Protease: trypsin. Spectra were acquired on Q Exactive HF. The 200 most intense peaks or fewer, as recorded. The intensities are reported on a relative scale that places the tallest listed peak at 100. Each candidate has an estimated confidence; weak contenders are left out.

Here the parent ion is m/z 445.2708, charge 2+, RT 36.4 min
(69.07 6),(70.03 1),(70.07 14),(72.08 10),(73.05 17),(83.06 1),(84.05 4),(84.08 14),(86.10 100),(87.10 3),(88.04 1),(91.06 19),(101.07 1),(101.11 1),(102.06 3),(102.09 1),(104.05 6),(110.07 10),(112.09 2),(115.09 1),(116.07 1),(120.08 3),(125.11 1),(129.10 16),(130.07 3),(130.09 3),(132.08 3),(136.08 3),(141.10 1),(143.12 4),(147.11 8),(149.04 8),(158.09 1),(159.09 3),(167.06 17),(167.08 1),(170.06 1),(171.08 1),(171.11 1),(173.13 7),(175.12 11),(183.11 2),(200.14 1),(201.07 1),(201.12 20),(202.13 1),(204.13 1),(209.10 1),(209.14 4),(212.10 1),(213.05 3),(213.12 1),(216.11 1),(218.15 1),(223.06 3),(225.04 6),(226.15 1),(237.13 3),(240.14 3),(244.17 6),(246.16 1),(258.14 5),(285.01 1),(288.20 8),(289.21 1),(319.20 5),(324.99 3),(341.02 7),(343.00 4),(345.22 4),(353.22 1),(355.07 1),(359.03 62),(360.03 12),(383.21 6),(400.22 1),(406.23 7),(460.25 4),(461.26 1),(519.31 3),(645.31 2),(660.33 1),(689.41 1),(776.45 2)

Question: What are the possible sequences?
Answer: {"ISGLLSTAK": "confident"}

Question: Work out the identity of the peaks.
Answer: 147.11 y1+ +K, 218.15 y2+ +A, 319.20 y3+ +T, 406.23 y4+ +S, 519.31 y5+ +L, 689.41 y7+ +GL, 776.45 y8+ +S, 201.12 b2+ +IS, 258.14 b3+ +G, 129.10 y1-H2O+, 130.09 y1-NH3+, 200.14 y2-H2O+, 183.11 b2-H2O+, 240.14 b3-H2O+, 353.22 b4-H2O+, 173.13 a2+, 84.08 immonium K-NH3, 86.10 immonium L/I, 101.11 immonium K, 87.10 immonium L/I isotope, 202.13 b2+ isotope

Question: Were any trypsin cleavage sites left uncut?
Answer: Count: 0.